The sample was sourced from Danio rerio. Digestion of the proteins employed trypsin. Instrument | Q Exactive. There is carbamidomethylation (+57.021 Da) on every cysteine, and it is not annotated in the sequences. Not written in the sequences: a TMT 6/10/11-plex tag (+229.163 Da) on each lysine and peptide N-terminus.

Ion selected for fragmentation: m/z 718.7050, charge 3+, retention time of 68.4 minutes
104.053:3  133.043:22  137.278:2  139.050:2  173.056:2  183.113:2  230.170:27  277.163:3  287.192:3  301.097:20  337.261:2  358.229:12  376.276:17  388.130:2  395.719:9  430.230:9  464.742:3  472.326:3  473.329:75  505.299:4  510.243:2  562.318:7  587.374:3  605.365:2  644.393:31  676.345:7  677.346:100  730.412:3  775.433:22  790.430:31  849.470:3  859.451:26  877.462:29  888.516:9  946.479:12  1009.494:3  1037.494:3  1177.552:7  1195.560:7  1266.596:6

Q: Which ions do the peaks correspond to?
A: 677.346 b5 | 473.329 y2 | 644.393 y4 | 790.430 b6 | 877.462 b7 | 230.170 cleaved tag | 859.451 b7-H2O | 133.043 immonium C(cam) | 775.433 y5 | 376.276 y1 | 358.229 b2 | 888.516 y6 | 1195.560 b10 | 562.318 b4 | 1177.552 b10-H2O | 1266.596 b11 | 505.299 b3 | 1037.494 b8 | 849.470 a7 | 1009.494 a8 | 587.374 y3 | 287.192 b1 | 104.053 immonium M | 173.056 internal-GD

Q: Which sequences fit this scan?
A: GAFGDLSCASAIMGNPK, 99%

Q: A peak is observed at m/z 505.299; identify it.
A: Peak m/z 505.299 -> b3: the first 3 residues (GAF), charge 1+.

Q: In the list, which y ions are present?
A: y1, y2, y3, y4, y5 and y6.